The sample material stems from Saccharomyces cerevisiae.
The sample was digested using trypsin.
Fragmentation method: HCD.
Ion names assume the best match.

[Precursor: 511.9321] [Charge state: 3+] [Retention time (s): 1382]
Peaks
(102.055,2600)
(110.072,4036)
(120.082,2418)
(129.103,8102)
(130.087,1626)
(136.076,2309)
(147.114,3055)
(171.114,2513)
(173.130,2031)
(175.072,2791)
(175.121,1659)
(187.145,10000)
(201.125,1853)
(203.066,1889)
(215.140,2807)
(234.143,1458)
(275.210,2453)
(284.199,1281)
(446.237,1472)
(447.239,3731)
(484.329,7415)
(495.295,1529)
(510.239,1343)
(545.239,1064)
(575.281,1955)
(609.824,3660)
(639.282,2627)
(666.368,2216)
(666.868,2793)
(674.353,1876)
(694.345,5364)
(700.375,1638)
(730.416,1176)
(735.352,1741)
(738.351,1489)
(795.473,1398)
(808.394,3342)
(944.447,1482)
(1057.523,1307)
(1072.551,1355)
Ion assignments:
147.114	y1
275.210	y2
735.352	y6
609.824	y10²⁺
666.368	y11²⁺
203.066	b2
700.375	b6
694.345	b12²⁺
129.103	y1-H2O
130.087	y1-NH3
175.072	a2
102.055	immonium E
666.868	y11²⁺ iso1
Putative peptide: DSLIRDVSEEDKK
Match confidence: very strong
Modified residues: none; Formula: C63H108N18O26; Calculated monoisotopic mass: 1532.7682 Da; Precursor mass error: +4.1 ppm; Matched intensity: 37%; Bond coverage: 6 of 12; Neutral mass: 1532.774 Da; Residues whose order the peaks leave open: D1-S2, I4-D6, S8-D11